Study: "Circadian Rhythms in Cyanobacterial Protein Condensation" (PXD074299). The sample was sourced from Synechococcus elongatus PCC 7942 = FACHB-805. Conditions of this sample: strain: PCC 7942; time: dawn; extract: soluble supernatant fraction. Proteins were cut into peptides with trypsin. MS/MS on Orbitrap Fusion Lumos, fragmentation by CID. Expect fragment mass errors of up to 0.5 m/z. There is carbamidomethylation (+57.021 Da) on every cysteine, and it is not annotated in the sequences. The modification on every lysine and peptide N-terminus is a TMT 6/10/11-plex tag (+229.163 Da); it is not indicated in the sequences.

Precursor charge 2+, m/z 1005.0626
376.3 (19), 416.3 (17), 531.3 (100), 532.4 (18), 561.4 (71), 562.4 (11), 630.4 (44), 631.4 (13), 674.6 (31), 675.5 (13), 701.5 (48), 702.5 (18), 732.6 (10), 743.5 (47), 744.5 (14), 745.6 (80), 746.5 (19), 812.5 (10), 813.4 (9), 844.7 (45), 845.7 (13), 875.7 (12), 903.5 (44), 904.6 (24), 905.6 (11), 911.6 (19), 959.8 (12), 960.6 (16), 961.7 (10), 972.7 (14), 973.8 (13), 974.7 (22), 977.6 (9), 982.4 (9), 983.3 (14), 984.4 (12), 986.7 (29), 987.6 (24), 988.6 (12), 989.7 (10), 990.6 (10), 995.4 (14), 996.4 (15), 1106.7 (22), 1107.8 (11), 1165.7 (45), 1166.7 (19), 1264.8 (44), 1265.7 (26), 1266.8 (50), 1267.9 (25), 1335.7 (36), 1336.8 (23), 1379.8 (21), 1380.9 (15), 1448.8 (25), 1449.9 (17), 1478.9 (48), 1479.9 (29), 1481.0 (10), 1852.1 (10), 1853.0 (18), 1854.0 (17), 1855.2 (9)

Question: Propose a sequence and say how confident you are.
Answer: GEDVICVYVAIGQK 99%

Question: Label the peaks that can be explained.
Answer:
376.3,y1
416.3,b2
531.3,b3
532.4,b3 M+1
561.4,y3
562.4,y3 M+1
630.4,b4
631.4,b4 M+1
674.6,y4
675.5,y4 M+1
743.5,b5
744.5,b5 M+1
745.6,y5
746.5,y5 M+1
844.7,y6
845.7,y6 M+1
903.5,b6
904.6,b6 M+1
996.4,parent-H2O(2+)
1106.7,y8
1107.8,y8 M+1
1165.7,b8
1166.7,b8 M+1
1264.8,b9
1265.7,b9 M+1
1266.8,y9
1267.9,y9 M+1
1335.7,b10
1336.8,b10 M+1
1379.8,y10
1380.9,y10 M+1
1448.8,b11
1449.9,b11 M+1
1478.9,y11
1479.9,y11 M+1

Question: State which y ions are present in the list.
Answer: y1, y3, y4, y5, y6, y8, y9, y10 and y11.